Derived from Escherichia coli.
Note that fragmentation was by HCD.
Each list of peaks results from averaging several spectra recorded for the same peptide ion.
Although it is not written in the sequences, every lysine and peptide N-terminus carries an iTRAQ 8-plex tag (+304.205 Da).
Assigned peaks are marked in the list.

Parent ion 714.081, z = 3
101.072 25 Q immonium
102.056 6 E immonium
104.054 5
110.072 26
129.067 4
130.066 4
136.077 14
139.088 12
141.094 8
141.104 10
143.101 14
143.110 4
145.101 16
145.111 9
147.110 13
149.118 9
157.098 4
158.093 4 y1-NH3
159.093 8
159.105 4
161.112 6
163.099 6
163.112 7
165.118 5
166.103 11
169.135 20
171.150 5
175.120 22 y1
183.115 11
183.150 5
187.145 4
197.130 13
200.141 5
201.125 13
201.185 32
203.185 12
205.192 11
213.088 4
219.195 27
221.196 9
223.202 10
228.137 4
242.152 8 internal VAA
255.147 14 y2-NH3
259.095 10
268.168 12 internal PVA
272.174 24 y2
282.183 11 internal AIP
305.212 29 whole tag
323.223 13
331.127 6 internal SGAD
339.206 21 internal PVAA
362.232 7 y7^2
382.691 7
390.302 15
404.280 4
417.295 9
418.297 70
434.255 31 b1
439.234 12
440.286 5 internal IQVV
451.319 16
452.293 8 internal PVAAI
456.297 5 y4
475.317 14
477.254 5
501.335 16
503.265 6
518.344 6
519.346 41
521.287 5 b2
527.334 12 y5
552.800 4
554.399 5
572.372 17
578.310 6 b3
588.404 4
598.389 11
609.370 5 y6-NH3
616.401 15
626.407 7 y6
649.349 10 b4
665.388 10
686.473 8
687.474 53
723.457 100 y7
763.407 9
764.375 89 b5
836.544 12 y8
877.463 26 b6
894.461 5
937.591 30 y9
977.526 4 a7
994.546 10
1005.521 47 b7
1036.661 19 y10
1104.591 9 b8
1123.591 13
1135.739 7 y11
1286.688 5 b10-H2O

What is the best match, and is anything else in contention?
{"ESGADIQVVTLPVAAIPR": "99%"}